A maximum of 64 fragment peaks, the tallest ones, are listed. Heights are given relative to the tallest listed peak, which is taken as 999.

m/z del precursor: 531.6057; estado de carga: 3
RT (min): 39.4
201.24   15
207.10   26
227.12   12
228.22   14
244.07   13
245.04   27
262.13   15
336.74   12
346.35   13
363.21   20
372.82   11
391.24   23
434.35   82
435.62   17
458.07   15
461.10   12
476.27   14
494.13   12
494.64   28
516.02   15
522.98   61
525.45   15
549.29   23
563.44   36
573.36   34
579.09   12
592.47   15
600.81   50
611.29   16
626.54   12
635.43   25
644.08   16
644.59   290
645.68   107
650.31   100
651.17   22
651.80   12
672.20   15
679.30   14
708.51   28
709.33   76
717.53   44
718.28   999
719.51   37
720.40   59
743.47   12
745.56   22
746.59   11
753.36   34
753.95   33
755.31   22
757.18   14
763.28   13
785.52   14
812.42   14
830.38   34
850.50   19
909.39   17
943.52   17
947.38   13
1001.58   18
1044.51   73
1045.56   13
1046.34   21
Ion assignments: 434.35 (y4); 650.31 (y6); 1044.51 (y10); 522.98 (y10²⁺); 600.81 (y11²⁺); 644.59 (y12²⁺); 718.28 (y13²⁺); 753.36 (y14²⁺); 549.29 (b5); 830.38 (b8); 245.04 (y2-NH3); 635.43 (y12-H2O²⁺); 651.17 (y6 isotope); 1045.56 (y10 isotope)
Peptide: SAFSRPPSLSEATSR
Probability correct: 0.99
Mods: none; Calculated monoisotopic mass: 1591.7954 Da; Precursor mass error: -0.1 ppm; Matched intensity: 63%; Bond coverage: 8 of 14; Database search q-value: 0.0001; Precursor neutral mass: 1591.795 Da; Stretches of unproven order: P6-S8, S10-E11, A12-R15

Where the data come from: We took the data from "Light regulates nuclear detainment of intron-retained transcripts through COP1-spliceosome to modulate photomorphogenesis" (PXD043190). The sample was obtained from Arabidopsis thaliana. Digestion of the proteins employed trypsin. Mass spectrometer: Orbitrap Fusion. Fragmentation method: HCD. Low-resolution MS/MS; allow 0.5 m/z on fragment masses.